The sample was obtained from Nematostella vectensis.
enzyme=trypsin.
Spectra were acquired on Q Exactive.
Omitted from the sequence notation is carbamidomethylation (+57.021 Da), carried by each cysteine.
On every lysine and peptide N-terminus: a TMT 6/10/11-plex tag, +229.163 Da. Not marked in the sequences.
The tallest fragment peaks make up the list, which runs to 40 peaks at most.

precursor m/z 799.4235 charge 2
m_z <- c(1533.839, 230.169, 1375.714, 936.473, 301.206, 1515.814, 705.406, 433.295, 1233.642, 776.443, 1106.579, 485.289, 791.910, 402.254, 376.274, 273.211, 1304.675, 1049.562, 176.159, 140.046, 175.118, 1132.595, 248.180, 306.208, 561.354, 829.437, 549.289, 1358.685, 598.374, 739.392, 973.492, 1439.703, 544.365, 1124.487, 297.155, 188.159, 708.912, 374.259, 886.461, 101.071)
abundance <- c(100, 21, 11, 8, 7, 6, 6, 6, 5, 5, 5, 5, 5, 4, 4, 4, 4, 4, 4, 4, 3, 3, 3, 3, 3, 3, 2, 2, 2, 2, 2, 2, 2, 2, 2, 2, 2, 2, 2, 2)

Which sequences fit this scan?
{"ATM(ox)ICAGSQGK": 0.99}

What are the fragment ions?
[(101.071, "imm Q"), (230.169, "tag ion"), (273.211, "a1"), (301.206, "b1"), (374.259, "a2"), (376.274, "y1"), (402.254, "b2"), (433.295, "y2"), (485.289, "b3-CH4SO"), (549.289, "b3"), (561.354, "y3"), (598.374, "b4-CH4SO"), (705.406, "y5"), (776.443, "y6"), (829.437, "b6-CH4SO"), (886.461, "b7-CH4SO"), (936.473, "y7"), (973.492, "b8-CH4SO"), (1049.562, "y8"), (1132.595, "y9-CH4SO"), (1233.642, "y10-CH4SO")]

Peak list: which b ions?
b1, b2 and b3.

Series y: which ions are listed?
y1, y2, y3, y5, y6, y7 and y8.